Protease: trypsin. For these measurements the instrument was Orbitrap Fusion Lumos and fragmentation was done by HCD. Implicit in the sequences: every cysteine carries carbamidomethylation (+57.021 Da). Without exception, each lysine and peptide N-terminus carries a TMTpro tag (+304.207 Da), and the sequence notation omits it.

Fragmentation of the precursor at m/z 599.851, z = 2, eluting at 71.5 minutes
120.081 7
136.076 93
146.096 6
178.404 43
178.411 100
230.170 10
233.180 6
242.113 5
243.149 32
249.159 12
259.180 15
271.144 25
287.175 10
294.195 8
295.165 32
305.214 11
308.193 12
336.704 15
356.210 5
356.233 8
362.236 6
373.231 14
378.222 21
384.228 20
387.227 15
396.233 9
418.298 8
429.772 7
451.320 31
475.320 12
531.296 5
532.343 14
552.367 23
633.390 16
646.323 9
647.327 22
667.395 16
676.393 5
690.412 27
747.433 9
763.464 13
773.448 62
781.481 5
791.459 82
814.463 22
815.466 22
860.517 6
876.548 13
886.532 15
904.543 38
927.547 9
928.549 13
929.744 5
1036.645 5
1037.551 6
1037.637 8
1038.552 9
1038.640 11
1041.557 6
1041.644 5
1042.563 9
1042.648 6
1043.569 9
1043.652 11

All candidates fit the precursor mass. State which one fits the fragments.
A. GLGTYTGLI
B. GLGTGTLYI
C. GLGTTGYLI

(B)

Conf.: strong
What each peak is: 136.076 [imm. Y], 295.165 [y(2)], 305.214 [intact tag], 362.236 [b(1)], 475.320 [b(2)], 532.343 [b(3)], 633.390 [b(4)], 690.412 [b(5)], 763.464 [a(6)], 773.448 [b(6)-H2O], 791.459 [b(6)], 876.548 [a(7)], 886.532 [b(7)-H2O], 904.543 [b(7)]